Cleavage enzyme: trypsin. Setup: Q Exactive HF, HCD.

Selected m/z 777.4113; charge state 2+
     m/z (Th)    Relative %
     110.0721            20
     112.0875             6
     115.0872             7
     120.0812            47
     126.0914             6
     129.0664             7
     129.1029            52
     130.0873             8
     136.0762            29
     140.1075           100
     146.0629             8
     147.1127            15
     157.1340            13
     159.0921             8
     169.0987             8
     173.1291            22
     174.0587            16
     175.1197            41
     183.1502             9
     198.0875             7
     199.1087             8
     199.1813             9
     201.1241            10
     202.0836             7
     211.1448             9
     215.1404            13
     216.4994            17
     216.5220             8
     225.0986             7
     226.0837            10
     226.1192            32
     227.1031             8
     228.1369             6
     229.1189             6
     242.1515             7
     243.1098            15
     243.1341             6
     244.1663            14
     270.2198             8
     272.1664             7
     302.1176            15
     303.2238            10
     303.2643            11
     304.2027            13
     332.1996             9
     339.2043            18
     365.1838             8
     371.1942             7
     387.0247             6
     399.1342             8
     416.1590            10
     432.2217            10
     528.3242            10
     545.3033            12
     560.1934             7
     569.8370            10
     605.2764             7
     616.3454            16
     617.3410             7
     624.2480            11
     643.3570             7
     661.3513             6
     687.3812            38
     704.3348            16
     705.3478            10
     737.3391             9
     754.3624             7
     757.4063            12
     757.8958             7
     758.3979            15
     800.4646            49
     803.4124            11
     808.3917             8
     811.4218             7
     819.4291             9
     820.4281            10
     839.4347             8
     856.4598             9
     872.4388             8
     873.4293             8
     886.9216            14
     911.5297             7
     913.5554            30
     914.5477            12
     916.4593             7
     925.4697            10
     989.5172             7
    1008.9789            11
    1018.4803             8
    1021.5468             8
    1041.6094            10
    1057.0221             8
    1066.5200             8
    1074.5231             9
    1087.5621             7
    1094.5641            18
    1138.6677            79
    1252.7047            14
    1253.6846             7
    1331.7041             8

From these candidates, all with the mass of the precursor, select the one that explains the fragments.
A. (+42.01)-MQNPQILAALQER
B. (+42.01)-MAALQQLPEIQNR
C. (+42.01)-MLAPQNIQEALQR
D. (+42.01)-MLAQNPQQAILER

Result: A, (+42.01)-MQNPQILAALQER. b and y ions matched to peaks: 15 for A, 2 for B, 3 for C and 2 for D.

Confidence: 0.99
Peaks accounted for:
mz,ion
112.0875,imm R-NH3
146.0629,a1
174.0587,b1
175.1197,y1
302.1176,b2
339.2043,PQI internal
371.1942,LQE internal
399.1342,b3-NH3
416.1590,b3
432.2217,y3
545.3033,y4
569.8370,y10^2
616.3454,y5
624.2480,b5-NH3
687.3812,y6
737.3391,b6-NH3
754.3624,b6
800.4646,y7
913.5554,y8
1041.6094,y9
1138.6677,y10
1252.7047,y11